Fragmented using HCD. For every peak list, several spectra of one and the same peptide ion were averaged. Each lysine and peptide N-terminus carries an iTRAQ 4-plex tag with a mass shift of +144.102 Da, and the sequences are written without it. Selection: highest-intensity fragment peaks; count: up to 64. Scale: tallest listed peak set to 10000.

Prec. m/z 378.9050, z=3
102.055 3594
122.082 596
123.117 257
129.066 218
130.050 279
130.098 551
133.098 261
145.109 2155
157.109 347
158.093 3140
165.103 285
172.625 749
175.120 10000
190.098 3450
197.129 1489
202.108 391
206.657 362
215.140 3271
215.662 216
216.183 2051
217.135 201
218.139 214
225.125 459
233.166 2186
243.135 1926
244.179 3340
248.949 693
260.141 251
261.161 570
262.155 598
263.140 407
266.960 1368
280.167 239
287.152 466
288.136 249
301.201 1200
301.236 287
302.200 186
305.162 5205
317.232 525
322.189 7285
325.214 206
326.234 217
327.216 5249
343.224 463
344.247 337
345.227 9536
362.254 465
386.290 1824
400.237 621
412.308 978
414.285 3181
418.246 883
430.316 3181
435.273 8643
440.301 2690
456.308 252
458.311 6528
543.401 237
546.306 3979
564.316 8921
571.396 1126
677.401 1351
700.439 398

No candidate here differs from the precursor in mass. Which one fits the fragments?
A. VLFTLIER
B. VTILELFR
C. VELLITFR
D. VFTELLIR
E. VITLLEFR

Result: B, VTILELFR. Looking at matched b and y ions, we get 2 for A, 11 for B, 4 for C, 2 for D and 7 for E.

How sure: secure
Peaks accounted for: 175.120 is y1, 322.189 is y2, 435.273 is y3, 218.139 is y3^2, 564.316 is y4, 677.401 is y5, 244.179 is b1, 345.227 is b2, 458.311 is b3, 571.396 is b4, 700.439 is b5, 157.109 is y1-H2O, 158.093 is y1-NH3, 305.162 is y2-NH3, 418.246 is y3-NH3, 546.306 is y4-H2O, 327.216 is b2-H2O, 440.301 is b3-H2O, 216.183 is a1, 317.232 is a2, 430.316 is a3, 543.401 is a4, 197.129 is internal TI-H2O, 215.140 is internal TI, 225.125 is internal LE-H2O, 233.166 is internal LF-CO, 243.135 is internal LE, 261.161 is internal LF, 102.055 is E immonium, 145.109 is cleaved tag